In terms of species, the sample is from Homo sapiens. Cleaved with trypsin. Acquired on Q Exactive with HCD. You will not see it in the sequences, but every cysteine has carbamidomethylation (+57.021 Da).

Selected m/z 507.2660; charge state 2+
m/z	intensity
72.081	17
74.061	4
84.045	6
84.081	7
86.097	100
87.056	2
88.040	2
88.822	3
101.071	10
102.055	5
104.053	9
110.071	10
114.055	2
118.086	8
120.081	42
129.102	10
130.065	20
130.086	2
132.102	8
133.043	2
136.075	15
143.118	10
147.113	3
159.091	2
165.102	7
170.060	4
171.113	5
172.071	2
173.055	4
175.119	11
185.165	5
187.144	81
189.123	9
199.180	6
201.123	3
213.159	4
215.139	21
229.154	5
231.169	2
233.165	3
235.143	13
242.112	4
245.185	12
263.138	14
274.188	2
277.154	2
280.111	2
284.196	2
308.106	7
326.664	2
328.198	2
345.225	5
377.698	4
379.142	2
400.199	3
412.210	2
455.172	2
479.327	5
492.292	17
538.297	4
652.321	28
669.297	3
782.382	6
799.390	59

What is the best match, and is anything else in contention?
TLFCFAVR (confidence 0.99)

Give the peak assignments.
ion	m/z
Imm-V	72.081
a1	74.061
Imm-L/I	86.097
Imm-F	120.081
Imm-C(cam)	133.043
AV-CO internal	143.118
AV internal	171.113
y1	175.119
a2	187.144
b2	215.139
y2	274.188
FC-CO internal	280.111
FC internal	308.106
y5^2	326.664
y3-NH3	328.198
y3	345.225
CFA internal	379.142
y6^2	400.199
FCF internal	455.172
y4	492.292
y5	652.321
y6	799.390

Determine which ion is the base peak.
The ion Imm-L/I accounts for m/z 86.097: the immonium ion of leucine or isoleucine.